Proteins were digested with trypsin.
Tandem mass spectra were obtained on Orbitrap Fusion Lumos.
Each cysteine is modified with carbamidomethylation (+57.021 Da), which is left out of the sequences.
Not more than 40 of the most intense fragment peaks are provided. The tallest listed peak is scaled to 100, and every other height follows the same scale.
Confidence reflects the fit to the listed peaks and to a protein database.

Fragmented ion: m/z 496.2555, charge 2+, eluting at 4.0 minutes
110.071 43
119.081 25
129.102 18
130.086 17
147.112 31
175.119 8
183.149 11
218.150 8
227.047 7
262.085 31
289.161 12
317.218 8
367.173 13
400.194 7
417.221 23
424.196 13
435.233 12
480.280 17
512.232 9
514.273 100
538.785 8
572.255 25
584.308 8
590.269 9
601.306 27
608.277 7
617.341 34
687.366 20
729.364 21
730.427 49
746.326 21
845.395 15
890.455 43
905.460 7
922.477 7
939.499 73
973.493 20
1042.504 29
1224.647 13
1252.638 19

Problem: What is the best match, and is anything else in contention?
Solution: TCLHYAVK - confident

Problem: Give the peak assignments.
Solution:
730.427: y6
890.455: y7
110.071: imm H
617.341: y5
147.112: y1
262.085: b2
746.326: b6
129.102: y1-H2O
480.280: y4
130.086: y1-NH3
845.395: b7
512.232: b4
317.218: y3